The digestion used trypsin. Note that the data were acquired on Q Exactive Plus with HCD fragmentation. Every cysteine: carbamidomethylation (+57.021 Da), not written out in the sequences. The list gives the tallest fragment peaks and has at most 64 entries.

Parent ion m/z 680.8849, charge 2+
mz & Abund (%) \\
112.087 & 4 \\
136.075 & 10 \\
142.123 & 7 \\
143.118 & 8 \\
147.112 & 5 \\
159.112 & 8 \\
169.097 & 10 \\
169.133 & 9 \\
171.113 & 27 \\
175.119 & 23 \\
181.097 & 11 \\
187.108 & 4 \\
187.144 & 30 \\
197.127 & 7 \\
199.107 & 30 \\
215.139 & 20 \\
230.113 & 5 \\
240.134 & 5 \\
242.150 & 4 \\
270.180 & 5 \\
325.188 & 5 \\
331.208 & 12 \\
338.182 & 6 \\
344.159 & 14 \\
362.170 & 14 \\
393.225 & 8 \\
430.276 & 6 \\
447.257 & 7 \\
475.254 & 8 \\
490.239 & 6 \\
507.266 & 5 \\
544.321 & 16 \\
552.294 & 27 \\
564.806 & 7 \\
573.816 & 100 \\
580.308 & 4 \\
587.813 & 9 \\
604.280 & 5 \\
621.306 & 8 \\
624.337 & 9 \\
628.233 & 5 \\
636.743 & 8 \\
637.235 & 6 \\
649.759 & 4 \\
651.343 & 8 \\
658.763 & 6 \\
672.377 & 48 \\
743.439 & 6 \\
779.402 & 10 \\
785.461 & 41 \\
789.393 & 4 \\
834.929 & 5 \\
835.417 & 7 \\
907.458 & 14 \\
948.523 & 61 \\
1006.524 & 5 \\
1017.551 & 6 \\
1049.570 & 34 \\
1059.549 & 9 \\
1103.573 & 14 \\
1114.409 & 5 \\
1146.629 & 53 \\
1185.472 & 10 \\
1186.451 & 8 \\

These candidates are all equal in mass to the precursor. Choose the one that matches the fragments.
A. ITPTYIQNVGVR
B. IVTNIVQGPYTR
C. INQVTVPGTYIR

Answer A: ITPTYIQNVGVR.

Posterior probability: 99%
Assignments: y1+ +R (175.12) | y3+ +GV (331.21) | y4+ +V (430.28) | y5+ +N (544.32) | y6+ +Q (672.38) | y7+ +I (785.46) | y8+ +Y (948.52) | y9+ +T (1049.57) | y10+ +P (1146.63) | y10++ (573.82) | y11++ +T (624.34) | b2+ +IT (215.14) | y10-H2O++ (564.81) | b2-H2O+ (197.13) | a2+ (187.14) | int TP-CO (171.11) | int TP-H2O (181.10) | int TP (199.11) | int IQ (242.15) | int PTY-H2O (344.16) | int PTY (362.17) | int PTYI (475.25) | imm R-NH3 (112.09) | imm Y (136.08)